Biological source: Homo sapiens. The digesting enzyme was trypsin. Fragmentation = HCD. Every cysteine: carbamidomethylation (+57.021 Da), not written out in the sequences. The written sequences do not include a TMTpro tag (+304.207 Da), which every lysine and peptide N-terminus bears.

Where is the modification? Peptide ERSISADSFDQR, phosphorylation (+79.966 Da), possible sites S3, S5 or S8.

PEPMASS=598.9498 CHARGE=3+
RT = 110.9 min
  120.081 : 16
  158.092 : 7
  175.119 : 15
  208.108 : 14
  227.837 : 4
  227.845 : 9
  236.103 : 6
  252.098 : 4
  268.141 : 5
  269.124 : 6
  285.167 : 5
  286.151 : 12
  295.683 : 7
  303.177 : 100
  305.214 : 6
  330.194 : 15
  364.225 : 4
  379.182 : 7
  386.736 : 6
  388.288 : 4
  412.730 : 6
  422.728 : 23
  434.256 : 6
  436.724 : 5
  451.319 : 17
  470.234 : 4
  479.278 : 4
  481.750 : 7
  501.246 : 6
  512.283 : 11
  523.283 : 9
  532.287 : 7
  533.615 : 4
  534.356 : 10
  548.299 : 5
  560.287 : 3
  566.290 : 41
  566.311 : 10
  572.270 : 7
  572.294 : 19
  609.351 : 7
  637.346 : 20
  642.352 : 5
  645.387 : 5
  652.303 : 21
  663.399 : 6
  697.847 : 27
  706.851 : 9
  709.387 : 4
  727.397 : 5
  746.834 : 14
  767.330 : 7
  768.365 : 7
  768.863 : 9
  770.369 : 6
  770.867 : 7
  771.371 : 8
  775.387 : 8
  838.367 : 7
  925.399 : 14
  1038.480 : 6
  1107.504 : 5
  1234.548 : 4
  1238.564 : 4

The site is S3, that is, ERS(+79.97)ISADSFDQR. The modification must be on S3, not on S5, to fit b3++ at 379.182, y8 at 925.399 and y9 at 1038.480. Fits S3, not S8: b7++ at 572.270, y5 at 652.303 and y8 at 925.399.

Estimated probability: 0.99
Assignments: y1 = 175.12; y2 = 303.18; y5 = 652.30; y6 = 767.33; y7 = 838.37; y8 = 925.40; y9 = 1038.48; b1 = 434.26; b2++ = 295.68; b3++ = 379.18; b7++ = 572.27; b10++ = 746.83; y1-NH3 = 158.09; y2-H2O = 285.17; y2-NH3 = 286.15; y10-H3PO4 = 1107.50; b3-H3PO4++ = 330.19; b4-H3PO4++ = 386.74; b5-H2O++ = 470.23; b7-H3PO4++ = 523.28; b10-H3PO4++ = 697.85; precursor-H3PO4+++ = 566.29; Imm-F = 120.08; cleaved tag = 305.21